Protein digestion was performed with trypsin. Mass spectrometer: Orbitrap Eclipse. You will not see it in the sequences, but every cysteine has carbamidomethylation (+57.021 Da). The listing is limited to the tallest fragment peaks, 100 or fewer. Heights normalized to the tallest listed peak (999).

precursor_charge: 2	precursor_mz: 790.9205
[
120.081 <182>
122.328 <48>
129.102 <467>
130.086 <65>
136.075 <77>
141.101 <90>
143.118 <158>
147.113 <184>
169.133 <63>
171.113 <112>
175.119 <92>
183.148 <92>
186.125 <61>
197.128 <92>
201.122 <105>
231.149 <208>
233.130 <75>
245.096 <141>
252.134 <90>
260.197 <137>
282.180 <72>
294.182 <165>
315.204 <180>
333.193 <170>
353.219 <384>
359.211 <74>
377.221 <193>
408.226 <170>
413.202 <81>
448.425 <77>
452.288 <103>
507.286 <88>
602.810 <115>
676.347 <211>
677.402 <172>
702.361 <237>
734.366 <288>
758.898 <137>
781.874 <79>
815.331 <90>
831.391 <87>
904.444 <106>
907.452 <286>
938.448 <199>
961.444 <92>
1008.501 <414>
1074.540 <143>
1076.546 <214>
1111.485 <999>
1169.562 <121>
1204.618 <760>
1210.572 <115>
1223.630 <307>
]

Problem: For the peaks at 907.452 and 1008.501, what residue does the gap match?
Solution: Taking the difference yields 101.049, in agreement with threonine (T), residue mass 101.048.

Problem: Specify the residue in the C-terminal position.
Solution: K, that is, lysine.

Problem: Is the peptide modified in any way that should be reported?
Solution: Yes. Mods: deamidation on N7.

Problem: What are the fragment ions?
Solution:
120.081,F immonium
129.102,y1-H2O
130.086,y1-NH3
147.113,y1
294.182,y2
359.211,b3-H2O
377.221,b3
408.226,y3
413.202,int PVTN[Deamidated]
507.286,y4
602.810,y11 2+
676.347,y12 2+
677.402,y6
904.444,b8
907.452,y8
961.444,b9
1008.501,y9
1074.540,b10
1204.618,y11

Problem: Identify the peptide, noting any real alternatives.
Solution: KTFPVTN[Deamidated]DGLVNFK (confidence 95%)

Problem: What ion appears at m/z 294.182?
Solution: m/z: 294.182 | Ion: y2 | Description: the last 2 residues (FK), charge 1+